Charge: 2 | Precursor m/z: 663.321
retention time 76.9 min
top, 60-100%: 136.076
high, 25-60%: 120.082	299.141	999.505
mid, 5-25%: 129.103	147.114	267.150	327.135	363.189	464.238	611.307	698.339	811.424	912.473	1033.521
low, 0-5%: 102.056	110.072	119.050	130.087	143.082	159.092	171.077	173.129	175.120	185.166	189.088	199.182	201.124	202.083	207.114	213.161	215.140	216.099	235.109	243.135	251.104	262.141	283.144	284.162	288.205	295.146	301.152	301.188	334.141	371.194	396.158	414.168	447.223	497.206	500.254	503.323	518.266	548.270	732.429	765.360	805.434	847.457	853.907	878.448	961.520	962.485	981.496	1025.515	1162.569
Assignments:
136.076,Y immonium
299.141,a2
999.505,y9
120.082,F immonium
698.339,y6
327.135,b2
464.238,y4
811.424,y7
912.473,y8
147.114,y1
611.307,y5
129.103,y1-H2O
363.189,y3
1162.569,y10
262.141,y2
981.496,y9-H2O
130.087,y1-NH3
201.124,internal LS
414.168,b3
207.114,internal SF-CO
396.158,b3-H2O
215.140,internal TL
235.109,internal SF
171.077,internal ST-H2O
173.129,internal LS-CO
189.088,internal ST
251.104,internal YS
500.254,y9^2
497.206,b4-H2O
Putative IDs: {"YYSTLSFTTDK": 0.99}
Formula: C61H88N12O21; Theoretical neutral mass: 1324.6187 Da; Bond coverage: 10 of 10; Species: Homo sapiens; Measured neutral mass: 1324.627 Da; Order taken from the database: none

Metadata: Sample origin: Homo sapiens. Conditions of this sample: material: saliva; clinical group: healthy; fraction: 4. The method of fragmentation was HCD.